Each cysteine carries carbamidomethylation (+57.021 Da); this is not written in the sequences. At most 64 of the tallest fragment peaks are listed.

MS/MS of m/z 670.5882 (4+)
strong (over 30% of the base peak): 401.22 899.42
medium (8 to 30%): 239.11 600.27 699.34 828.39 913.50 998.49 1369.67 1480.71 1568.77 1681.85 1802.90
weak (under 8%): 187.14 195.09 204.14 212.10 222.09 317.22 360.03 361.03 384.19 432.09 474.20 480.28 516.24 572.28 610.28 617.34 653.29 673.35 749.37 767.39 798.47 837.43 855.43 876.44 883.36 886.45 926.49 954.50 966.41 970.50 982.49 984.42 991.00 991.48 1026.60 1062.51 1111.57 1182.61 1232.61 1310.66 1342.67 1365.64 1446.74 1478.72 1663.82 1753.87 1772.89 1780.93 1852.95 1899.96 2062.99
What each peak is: y2 +GK (204.14), y3 +L (317.22), y4 +Y (480.28), y5 +H (617.34), y7 +CV (876.44), y9 +AD (1062.51), y11 +GL (1232.61), y12 +H (1369.67), y13^2+ +Q (749.37), y14 +A (1568.77), y15 +L (1681.85), y16 +V (1780.93), y17^2+ +A (926.49), y18^2+ +E (991.00), b6 (600.27), b7 +V (699.34), b8 +E (828.39), b9 +A (899.42), b10 +V (998.49), b11 +L (1111.57), b12 +A (1182.61), b13 +Q (1310.66), b20 (2062.99), y13-NH3 (1480.71), y18-NH3^2+ (982.49), a6 (572.28), a10 (970.50), int. HG (195.09)
Putative IDs:
1. AADRDAVEAVLAQHGLADCVHYLGK: 0.99
Mods: only the fixed ones | Elemental formula: C115H183N35O37S | Precursor mass error: +0.1 ppm | Intensity explained: 47% | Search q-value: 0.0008

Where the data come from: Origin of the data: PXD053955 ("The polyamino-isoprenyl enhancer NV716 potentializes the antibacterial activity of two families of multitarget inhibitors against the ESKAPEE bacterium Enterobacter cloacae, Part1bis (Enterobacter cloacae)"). Species sampled: Enterobacter cloacae. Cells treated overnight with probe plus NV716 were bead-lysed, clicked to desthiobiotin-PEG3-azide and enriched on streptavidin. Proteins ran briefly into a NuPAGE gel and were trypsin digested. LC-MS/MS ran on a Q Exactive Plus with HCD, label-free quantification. Digestion was done with trypsin. Data acquired on Q Exactive Plus. Fragment peaks have been charge-reduced to 1+ wherever their charge could be determined.